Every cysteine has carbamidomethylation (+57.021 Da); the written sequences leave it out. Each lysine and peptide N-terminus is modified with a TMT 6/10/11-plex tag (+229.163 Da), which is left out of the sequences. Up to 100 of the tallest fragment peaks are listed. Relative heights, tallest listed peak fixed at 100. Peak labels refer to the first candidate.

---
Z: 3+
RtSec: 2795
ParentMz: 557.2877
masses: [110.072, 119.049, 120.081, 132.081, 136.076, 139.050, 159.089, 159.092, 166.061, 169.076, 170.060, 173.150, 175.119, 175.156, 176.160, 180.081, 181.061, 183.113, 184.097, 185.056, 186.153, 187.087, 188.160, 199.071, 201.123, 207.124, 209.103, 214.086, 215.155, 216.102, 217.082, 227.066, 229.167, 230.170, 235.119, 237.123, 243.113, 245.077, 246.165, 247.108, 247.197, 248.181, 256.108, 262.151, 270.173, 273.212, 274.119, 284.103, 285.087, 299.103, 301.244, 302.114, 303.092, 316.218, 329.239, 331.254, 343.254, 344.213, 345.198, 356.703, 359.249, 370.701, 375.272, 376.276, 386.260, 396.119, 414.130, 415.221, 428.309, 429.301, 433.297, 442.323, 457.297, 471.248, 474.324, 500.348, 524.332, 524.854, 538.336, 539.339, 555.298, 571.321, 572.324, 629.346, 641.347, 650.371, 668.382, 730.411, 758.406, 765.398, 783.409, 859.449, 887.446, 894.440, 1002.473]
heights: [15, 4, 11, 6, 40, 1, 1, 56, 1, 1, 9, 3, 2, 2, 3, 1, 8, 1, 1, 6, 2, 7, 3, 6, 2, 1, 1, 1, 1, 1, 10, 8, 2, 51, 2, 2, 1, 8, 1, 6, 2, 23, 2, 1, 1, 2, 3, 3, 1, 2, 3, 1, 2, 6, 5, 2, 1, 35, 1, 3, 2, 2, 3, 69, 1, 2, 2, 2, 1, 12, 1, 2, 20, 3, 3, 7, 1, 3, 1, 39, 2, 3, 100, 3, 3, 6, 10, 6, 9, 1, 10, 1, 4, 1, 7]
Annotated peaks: 376.276 -> y(1) +K, 539.339 -> y(2) +Y, 270.173 -> y(2) 2+, 668.382 -> y(3) +E, 783.409 -> y(4) +D, 344.213 -> b(1) +N, 457.297 -> b(2) +I, 572.324 -> b(3) +D, 758.406 -> b(4) +W, 887.446 -> b(5) +E, 1002.473 -> b(6) +D, 359.249 -> y(1)-NH3, 650.371 -> y(3)-H2O, 765.398 -> y(4)-H2O, 894.440 -> y(5)-H2O, 555.298 -> b(3)-NH3, 316.218 -> a(1), 429.301 -> a(2), 730.411 -> a(4), 859.449 -> a(5), 217.082 -> ED-CO internal, 227.066 -> ED-H2O internal, 245.077 -> ED internal, 274.119 -> DW-CO internal, 302.114 -> DW internal, 136.076 -> Y immonium, 159.092 -> W immonium, 230.170 -> intact tag
Candidate peptides:
1. NIDWEDEYK, probability 99%
Formula: C70[13C]8H114N14[15N]2O24
Error: +0.7 ppm
Protein: Inner membrane complex protein 1c, putative (PF3D7_1003600, Q8IK01)
Protein positions: 159-167
Order taken from the database: none

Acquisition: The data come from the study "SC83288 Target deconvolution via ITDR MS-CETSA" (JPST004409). The sample originates from Plasmodium falciparum. Experimental condition: run type: fraction series; material: live cells; treatment: SC83288 dose series and vehicle (DMSO); thermal challenge temperature: 37 °C; TMT channels: 10-point SC83288 concentration range and DMSO; fraction: 8. Enzyme: trypsin. Data were collected with HCD fragmentation on Q Exactive.